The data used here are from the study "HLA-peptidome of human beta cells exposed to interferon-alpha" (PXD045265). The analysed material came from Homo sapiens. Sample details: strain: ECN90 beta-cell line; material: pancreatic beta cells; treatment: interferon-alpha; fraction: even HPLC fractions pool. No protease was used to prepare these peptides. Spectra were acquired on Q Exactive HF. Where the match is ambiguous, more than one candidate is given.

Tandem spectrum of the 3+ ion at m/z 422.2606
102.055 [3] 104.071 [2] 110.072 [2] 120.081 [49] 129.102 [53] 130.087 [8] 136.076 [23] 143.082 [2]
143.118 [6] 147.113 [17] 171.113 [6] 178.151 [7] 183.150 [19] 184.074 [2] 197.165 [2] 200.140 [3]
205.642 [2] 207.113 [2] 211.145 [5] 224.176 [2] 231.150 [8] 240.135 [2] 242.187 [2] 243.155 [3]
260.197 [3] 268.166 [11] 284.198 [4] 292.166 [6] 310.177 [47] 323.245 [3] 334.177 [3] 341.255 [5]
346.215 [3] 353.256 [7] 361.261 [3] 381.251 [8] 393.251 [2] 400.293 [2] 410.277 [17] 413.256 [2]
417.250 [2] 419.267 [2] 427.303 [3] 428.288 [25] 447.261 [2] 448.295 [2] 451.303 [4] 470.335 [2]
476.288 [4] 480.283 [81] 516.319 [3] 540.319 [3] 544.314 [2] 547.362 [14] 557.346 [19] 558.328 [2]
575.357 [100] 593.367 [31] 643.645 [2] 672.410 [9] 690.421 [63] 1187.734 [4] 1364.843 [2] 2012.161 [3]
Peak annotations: 120.081 = F immonium, 129.102 = y1-H2O, 130.087 = y1-NH3, 136.076 = Y immonium, 143.118 = int IG-CO, 147.113 = y1, 171.113 = int IG, 183.150 = int PI-CO, 205.642 = b4-H2O^2+, 211.145 = int PI, 224.176 = b2-H2O, 242.187 = b2, 268.166 = int PIG, 284.198 = int IGI, 292.166 = y2-H2O, 310.177 = y2, 323.245 = b3-H2O, 334.177 = int VSF, 341.255 = b3, 381.251 = int PIGI, 393.251 = b7^2+, 400.293 = a4, 410.277 = b4-H2O, 428.288 = b4, 447.261 = int LVSF, 480.283 = y4, 544.314 = int PIGIY, 547.362 = a5, 557.346 = b5-H2O, 558.328 = b5-NH3, 575.357 = b5, 593.367 = y5, 672.410 = b6, 690.421 = y6
Potential peptides:
  KLVSFPIGIYK (confidence 99%)
PTMs: none
Bond coverage: 8 of 10
Protein's organism: Homo sapiens
Order taken from the database: K1-L2, G8-I9